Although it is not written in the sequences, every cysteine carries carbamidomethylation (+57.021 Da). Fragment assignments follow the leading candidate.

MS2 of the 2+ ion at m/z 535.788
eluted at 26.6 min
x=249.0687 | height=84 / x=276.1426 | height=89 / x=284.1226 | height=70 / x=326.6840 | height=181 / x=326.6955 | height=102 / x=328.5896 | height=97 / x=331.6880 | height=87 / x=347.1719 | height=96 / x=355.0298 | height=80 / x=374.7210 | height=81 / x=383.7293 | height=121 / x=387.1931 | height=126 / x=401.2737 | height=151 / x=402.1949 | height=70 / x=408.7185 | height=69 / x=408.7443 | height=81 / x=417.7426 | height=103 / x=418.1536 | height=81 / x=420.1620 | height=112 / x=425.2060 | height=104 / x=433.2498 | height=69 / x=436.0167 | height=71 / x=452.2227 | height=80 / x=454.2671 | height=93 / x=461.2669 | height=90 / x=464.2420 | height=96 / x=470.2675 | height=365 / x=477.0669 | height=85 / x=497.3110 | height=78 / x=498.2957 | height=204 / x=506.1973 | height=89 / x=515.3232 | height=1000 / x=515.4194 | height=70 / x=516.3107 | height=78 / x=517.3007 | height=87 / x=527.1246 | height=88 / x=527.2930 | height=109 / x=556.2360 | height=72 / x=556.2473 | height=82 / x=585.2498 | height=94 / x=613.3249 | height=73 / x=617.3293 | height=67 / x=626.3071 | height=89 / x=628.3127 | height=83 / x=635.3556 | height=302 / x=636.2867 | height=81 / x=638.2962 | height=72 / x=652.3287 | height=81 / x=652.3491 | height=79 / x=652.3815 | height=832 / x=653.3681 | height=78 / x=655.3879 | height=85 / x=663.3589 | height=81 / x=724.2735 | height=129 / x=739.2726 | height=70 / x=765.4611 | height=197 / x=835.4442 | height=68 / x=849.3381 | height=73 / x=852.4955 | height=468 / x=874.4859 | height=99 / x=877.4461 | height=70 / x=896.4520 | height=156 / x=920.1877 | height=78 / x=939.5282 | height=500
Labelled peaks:
515.3232 → y4
652.3815 → y5
326.6955 → y5 2+
765.4611 → y6
852.4955 → y7
939.5282 → y8
470.2675 → y8 2+
556.2473 → b5
896.4520 → b8
497.3110 → y4-H2O
498.2957 → y4-NH3
635.3556 → y5-NH3
374.7210 → y6-NH3 2+
417.7426 → y7-H2O 2+
461.2669 → y8-H2O 2+
425.2060 → internal SSLH
452.2227 → internal SLHN
Best match: MSSLHNIIR
Conf.: very strong, 99%
Not ruled out: none
Elemental formula: C45H79N15O13S
Calculated monoisotopic mass: 1069.5702 Da
Explained intensity: 53%
Backbone bonds with an ion: 6 of 8
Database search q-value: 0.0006
Cleavage: one end was not made by the enzyme
Order taken from the database: N6-I8

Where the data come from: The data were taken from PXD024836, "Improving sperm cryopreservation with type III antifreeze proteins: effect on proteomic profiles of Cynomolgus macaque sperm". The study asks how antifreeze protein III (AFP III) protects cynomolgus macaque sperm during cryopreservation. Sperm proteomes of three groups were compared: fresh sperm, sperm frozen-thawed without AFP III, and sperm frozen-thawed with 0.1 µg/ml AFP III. Recorded for this sample: organism: Macaca fascicularis; material: sperm. Proteolysis was carried out with trypsin. Acquisition instrument: timsTOF Pro.